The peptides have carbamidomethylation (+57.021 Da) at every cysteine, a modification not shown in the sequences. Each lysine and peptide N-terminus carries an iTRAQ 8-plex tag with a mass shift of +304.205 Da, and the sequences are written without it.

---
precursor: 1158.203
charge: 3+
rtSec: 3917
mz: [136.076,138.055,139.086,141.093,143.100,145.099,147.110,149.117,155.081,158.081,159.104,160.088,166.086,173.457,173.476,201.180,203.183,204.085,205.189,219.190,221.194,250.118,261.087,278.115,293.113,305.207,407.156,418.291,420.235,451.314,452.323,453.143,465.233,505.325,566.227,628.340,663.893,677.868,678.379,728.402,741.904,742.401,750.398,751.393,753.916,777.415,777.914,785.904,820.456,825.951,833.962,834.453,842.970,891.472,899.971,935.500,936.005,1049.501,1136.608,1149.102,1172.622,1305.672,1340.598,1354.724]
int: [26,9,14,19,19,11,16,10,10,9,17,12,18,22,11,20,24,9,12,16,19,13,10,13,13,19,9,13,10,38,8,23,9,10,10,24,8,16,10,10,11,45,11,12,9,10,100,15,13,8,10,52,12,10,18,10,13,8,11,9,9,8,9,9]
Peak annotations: 136.076: imm. Y, 166.086: y1+, 407.156: internal NYE, 628.340: b5++, 677.868: b6++, 742.401: b7++, 777.914: b8++, 825.951: b9-NH3++, 834.453: b9++, 891.472: b10-NH3++, 899.971: b10++, 935.500: b11++, 936.005: b11++ M+1, 1354.724: b6+
What it could be:
* MKEEEVEALMAGQEDSNGCINYEAF, 90%
Theoretical neutral mass: 3471.6094 Da
Matched intensity: 35%
Bond coverage: 8 of 24
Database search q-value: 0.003
Measured neutral mass: 3471.587 Da
Stretches of unproven order: M1-E5, G12-A24

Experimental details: The sample originates from Sus scrofa domesticus. Protease for the digest: trypsin. Setup: Orbitrap Fusion, HCD.